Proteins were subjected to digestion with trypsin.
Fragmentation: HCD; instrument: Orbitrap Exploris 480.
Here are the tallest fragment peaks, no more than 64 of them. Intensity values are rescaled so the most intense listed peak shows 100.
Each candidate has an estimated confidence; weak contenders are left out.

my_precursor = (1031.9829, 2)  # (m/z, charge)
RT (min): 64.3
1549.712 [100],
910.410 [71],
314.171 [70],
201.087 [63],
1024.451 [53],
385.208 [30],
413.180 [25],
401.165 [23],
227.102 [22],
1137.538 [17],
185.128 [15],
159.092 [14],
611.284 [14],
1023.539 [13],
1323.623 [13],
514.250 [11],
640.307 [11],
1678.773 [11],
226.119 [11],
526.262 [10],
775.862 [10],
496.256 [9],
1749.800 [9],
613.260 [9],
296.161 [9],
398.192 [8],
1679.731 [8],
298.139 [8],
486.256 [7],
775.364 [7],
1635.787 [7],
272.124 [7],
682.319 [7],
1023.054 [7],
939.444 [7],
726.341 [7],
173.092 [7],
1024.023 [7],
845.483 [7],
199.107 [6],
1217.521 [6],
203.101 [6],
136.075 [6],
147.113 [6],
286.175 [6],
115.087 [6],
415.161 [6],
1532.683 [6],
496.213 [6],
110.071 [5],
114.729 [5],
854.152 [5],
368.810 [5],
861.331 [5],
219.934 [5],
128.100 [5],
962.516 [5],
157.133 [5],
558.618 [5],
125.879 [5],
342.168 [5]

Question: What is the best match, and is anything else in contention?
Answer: AEIAEPEWINPMADYWK
Confidence in the match: near certain, 99%

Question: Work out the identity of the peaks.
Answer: 147.11: y1 | 496.26: y3 | 611.28: y4 | 682.32: y5 | 910.41: y7 | 1024.45: y8 | 1137.54: y9 | 1323.62: y10 | 1549.71: y12 | 775.36: y12²⁺ | 1678.77: y13 | 1749.80: y14 | 201.09: b2 | 314.17: b3 | 385.21: b4 | 514.25: b5 | 1532.68: y12-NH3 | 296.16: b3-H2O | 173.09: a2 | 286.18: a3 | 486.26: a5 | 157.13: IA-CO internal | 185.13: IA internal | 199.11: EP-CO internal | 227.10: EP internal | 298.14: AEP internal | 413.18: PEW internal | 415.16: PMAD internal | 526.26: PEWI internal | 640.31: PEWIN internal | 136.08: immonium Y | 159.09: immonium W | 775.86: y12²⁺ isotope

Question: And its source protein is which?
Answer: (rape) hypothetical protein (DARMORV10_C05P28460.1, A0A816KWI4, Brassica napus), residues 199 to 215 (not unique: other genes encoding it, 1).

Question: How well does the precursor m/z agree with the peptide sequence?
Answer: Calc. m/z 1031.9826, error +0.3 ppm.

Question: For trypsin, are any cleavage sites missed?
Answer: No missed sites.